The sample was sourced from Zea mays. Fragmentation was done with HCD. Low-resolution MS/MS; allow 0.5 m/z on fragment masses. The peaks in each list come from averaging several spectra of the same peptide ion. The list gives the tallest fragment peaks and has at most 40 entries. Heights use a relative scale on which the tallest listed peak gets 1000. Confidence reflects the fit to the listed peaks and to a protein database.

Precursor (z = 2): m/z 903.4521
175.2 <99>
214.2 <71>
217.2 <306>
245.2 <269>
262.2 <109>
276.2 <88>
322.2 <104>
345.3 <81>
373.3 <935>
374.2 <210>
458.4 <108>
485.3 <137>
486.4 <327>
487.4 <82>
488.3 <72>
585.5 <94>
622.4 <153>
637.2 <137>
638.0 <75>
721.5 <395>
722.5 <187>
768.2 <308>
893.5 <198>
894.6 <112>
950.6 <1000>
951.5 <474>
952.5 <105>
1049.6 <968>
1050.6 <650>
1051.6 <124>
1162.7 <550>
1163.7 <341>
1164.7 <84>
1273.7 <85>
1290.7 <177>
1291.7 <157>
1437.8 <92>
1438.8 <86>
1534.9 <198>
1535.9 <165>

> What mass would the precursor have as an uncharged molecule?
The value is 1804.890 Da, the product of (m/z − 1.00728) and 2.

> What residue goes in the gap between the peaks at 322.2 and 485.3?
Delta = 163.1; match: tyrosine (Y) (residue mass 163.1).

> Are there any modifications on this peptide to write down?
No.

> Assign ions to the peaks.
y1 175.2
y2 322.2
y3 485.3
y4 622.4
y5 721.5
y5 M+1 722.5
y13++ 768.2
y7 893.5
y8 950.6
y8 M+1 951.5
y9 1049.6
y9 M+1 1050.6
y10 1162.7
y10 M+1 1163.7
y11-NH3 1273.7
y11 1290.7
y11 M+1 1291.7
y12 1437.8
y12 M+1 1438.8
y13 1534.9
y13 M+1 1535.9

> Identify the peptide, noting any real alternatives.
DGVPFQIVGGDVHYFR
ID confidence: firm

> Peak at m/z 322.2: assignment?
The signal at m/z 322.2 corresponds to y2, namely the last 2 residues (FR), charge 1+.

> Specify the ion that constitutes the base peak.
The peak at m/z 950.6 is y8: the last 8 residues (GGDVHYFR), charge 1+.

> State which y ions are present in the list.
y1, y2, y3, y4, y5, y7, y8, y9, y10, y11, y12 and y13.